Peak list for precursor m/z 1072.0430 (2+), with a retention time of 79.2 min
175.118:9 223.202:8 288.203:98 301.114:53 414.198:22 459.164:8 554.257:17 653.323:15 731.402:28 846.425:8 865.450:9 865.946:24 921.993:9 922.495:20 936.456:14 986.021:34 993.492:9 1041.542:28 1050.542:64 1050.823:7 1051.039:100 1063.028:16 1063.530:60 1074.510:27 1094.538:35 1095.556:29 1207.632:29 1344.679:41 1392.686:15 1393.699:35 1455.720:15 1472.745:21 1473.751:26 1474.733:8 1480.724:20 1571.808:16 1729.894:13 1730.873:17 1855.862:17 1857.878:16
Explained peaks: 175.118: y1; 288.203: y2; 301.114: b3; 414.198: b4; 554.257: b6-H2O; 653.323: b7-H2O; 731.402: y7; 846.425: y8; 865.450: y16++; 921.993: y17++; 922.495: y17++ 13C; 936.456: b9; 986.021: y19++; 993.492: y9; 1063.028: prec-H2O++; 1063.530: prec-NH3++; 1094.538: y10; 1207.632: y11; 1344.679: y12; 1455.720: y13-NH3; 1472.745: y13; 1473.751: y13 13C; 1571.808: y14; 1729.894: y16; 1855.862: b18
Top candidate: [Carbamyl]-EGAIGTVQHLTFDLSAGDLR
How sure: 0.90
Modified residues: carbamylation on the N-terminus
Formula: C92H147N27O32
Precursor mass error: +0.4 ppm
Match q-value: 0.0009
Taxon: Synechocystis sp.
Measured neutral mass: 2142.071 Da
Order not fixed by the main ion series: G2-A3, G5-T6, L14-D18

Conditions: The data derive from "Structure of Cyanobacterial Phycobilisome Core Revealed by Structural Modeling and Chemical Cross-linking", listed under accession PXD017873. organism=Synechocystis sp. PCC 6803 substr. GT-S. Protein cleavage by trypsin. Tandem mass spectra were obtained on Q Exactive HF.